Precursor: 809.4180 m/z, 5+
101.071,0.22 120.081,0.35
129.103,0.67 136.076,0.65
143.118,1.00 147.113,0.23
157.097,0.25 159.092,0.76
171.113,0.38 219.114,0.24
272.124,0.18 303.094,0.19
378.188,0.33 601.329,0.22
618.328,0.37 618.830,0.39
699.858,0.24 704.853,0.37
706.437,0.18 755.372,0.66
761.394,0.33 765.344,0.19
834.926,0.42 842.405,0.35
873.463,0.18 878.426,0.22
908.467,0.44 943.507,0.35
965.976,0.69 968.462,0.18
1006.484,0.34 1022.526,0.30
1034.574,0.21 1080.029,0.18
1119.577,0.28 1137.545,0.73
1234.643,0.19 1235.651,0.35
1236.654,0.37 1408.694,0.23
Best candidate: GDVTAQIALQPALKFNGGGHINHSIFWTNLSPNGGGEPK - 0.60
What each peak is: 101.071 is immonium Q, 120.081 is immonium F, 129.103 is y1-H2O, 147.113 is y1, 159.092 is immonium W, 272.124 is b3, 378.188 is y8 2+, 755.372 is y8, 842.405 is y9

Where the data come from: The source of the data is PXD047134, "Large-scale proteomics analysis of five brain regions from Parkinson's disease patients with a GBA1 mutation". Biological source: Homo sapiens. Recorded for this sample: material: brain tissue; clinical group: idiopathic Parkinson's disease. The digestion used trypsin. Recorded with HCD fragmentation (instrument: Q Exactive HF).